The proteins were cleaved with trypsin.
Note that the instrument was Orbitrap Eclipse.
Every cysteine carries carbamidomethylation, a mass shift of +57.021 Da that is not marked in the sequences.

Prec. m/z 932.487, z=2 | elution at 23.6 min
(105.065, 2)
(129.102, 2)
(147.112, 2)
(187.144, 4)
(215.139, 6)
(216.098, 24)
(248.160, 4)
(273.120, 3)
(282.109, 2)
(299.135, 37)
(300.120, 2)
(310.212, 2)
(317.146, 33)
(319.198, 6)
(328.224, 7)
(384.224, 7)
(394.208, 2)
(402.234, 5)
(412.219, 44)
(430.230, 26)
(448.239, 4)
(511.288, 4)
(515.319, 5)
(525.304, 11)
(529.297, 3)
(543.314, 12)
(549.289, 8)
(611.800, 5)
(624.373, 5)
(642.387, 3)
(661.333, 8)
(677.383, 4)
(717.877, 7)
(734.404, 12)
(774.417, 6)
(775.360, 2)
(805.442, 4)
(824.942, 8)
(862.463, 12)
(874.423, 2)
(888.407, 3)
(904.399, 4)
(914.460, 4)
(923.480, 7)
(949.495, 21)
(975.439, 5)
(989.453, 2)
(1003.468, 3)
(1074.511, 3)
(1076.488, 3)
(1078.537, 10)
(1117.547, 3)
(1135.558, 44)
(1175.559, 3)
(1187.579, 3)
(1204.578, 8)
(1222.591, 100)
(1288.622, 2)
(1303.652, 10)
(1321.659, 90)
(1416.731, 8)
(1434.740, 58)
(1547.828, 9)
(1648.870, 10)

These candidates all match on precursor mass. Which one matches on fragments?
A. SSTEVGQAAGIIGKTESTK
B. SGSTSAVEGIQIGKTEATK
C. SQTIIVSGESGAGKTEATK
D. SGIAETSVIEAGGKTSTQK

C - SQTIIVSGESGAGKTEATK.

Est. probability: 99%
Marked peaks: y13 1222.59 | y14 1321.66 | y15 1434.74 | y12 1135.56 | b4-H2O 412.22 | b3-H2O 299.14 | b3 317.15 | b4 430.23 | b2 216.10 | y10 949.50 | y7 734.40 | b5 543.31 | y9 862.46 | b5-H2O 525.30 | y11 1078.54 | y17 1648.87 | y14-H2O 1303.65 | y16 1547.83 | y17 2+ 824.94 | y13-H2O 1204.58 | y5 549.29 | b15 1416.73 | y14 2+ 661.33 | y15 2+ 717.88 | precursor-H2O 2+ 923.48 | internal TII 328.22 | y16 2+ 774.42 | internal TI 215.14 | y3 319.20 | y13 2+ 611.80 | a4 402.23 | a5 515.32 | b6-H2O 624.37 | y2 248.16 | y8 805.44 | internal TI-CO 187.14 | y4 448.24 | y6 677.38 | internal SGAG 273.12 | b13 1187.58 | y12-H2O 1117.55 | b6 642.39 | internal TII-H2O 310.21 | y1-H2O 129.10 | b3-NH3 300.12 | y1 147.11